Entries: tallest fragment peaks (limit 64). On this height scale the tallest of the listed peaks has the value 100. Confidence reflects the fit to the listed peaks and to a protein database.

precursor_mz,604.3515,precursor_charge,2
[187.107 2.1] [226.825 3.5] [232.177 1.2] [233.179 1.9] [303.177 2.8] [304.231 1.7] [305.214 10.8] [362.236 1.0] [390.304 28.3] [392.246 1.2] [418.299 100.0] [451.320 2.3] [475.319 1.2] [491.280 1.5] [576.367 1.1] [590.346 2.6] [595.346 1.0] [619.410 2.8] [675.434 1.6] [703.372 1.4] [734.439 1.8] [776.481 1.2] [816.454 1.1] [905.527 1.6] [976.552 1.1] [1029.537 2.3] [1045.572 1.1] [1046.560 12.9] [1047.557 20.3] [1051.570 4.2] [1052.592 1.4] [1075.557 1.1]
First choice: (tmtpro)-SIGLTEAGR, good, 90%
PTMs: a TMTpro tag on the N-terminus | Chemical formula: C45[13C]7H91N13[15N]2O17 | Calculated mass: 1206.6893 Da | Residues whose order the peaks leave open: G3-L4, G8-R9
Peak annotations: 303.177 is y3, 305.214 is cleaved tag, 392.246 is b1, 595.346 is prec-18^2, 675.434 is b4, 703.372 is y7, 776.481 is b5, 816.454 is y8, 905.527 is b6, 976.552 is b7

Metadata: Enzyme: trypsin. Acquisition was done on Orbitrap Fusion Lumos.